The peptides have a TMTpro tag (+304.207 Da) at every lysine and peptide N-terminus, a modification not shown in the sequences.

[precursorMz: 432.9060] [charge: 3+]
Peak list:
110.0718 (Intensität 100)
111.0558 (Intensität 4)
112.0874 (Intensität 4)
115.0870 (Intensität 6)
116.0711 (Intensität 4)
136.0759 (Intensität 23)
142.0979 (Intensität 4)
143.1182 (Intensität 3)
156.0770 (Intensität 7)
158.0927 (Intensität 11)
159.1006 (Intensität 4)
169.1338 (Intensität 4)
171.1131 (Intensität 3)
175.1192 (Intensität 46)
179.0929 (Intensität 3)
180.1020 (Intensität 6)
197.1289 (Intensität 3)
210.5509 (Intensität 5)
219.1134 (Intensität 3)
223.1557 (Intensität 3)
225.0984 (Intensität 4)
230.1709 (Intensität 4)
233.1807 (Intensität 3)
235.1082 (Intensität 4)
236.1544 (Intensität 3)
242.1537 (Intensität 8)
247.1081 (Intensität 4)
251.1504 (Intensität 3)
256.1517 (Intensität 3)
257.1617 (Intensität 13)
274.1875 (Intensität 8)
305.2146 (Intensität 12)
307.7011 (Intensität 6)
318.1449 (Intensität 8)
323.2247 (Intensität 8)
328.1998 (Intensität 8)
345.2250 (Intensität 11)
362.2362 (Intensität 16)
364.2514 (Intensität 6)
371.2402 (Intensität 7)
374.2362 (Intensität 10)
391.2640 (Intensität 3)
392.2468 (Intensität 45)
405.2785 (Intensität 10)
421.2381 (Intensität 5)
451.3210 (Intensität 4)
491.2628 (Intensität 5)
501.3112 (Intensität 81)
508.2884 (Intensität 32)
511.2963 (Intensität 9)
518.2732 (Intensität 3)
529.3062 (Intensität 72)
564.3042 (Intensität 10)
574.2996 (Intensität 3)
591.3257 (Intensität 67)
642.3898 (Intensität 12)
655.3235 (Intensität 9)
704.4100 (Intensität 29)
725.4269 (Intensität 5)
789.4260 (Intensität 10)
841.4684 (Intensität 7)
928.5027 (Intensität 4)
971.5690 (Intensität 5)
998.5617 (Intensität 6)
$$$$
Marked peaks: {"y1 +R": 175.1192, "y2 +V": 274.1875, "y3 +A": 345.2250, "y4 +Y": 508.2884, "y5 +M[+15.9949]": 655.3235, "y5^3+": 219.1134, "b1 +S": 392.2468, "b2 +H": 529.3062, "b3 +L": 642.3898, "b4 +M[+15.9949]": 789.4260, "y1-17": 158.0927, "y2-17": 257.1617, "y3-17": 328.1998, "y4-17": 491.2628, "y5-64": 591.3257, "y6-64": 704.4100, "y7-64": 841.4684, "b2-18": 511.2963, "b2-18^2+": 256.1517, "b4-64": 725.4269, "a1": 364.2514, "a2": 501.3112, "int AV-28": 143.1182, "int AV": 171.1131, "int HL-28": 223.1557, "int YA": 235.1082, "int HL": 251.1504, "immonium H": 110.0718, "immonium R-17": 112.0874, "immonium Y": 136.0759, "cleaved tag": 305.2146}
Possible peptides:
* SHLM[+15.9949]YAVR [confident, 99%]
Modifications: oxidation on M4 | Monoisotopic mass: 1295.6981 Da | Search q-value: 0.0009 | Order not shown by the fragments: none

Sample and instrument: The sample comes from Homo sapiens. Proteins were digested with trypsin. Source instrument: Q Exactive HF-X. Fragments with a clear isotope pattern were recalculated as singly charged ions.